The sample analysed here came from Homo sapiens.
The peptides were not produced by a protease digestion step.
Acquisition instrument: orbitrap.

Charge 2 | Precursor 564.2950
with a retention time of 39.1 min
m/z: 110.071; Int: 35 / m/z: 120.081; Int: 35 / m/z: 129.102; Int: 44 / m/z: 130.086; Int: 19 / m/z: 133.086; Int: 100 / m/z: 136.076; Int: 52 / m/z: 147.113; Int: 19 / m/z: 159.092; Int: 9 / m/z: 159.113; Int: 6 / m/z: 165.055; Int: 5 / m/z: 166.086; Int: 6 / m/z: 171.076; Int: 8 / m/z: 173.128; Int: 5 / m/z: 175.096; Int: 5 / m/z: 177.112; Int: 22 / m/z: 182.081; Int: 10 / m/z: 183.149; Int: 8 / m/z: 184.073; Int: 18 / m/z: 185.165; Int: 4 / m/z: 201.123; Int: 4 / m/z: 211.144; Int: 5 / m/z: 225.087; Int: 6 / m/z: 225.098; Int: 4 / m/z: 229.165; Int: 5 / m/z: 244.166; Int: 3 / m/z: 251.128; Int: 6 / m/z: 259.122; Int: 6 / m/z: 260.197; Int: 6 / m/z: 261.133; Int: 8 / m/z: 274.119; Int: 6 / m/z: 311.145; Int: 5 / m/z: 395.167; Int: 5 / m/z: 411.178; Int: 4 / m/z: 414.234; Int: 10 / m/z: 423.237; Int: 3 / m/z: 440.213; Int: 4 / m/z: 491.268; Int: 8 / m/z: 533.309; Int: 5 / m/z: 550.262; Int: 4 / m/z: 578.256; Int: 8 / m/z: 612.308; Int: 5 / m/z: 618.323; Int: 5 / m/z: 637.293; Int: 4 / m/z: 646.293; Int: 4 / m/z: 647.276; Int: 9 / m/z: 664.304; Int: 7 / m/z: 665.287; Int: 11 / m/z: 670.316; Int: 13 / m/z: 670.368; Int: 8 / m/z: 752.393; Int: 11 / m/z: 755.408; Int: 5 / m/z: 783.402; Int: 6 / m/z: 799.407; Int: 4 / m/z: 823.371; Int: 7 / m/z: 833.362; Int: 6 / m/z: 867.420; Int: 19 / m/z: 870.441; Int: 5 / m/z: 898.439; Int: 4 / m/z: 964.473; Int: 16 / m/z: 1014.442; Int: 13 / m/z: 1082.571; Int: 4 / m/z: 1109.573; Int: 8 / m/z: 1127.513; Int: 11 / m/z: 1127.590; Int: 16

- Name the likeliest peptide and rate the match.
  QSLEHSWIK
P(correct): 99%

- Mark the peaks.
  110.071 → immonium H
129.102 → y1-H2O+
130.086 → y1-NH3+
147.113 → y1+
159.092 → immonium W
260.197 → y2+
440.213 → b4-H2O+
533.309 → y4+
578.256 → b5-NH3+
664.304 → b6-H2O+
665.287 → b6-NH3+
670.368 → y5+
799.407 → y6+
1127.590 → p+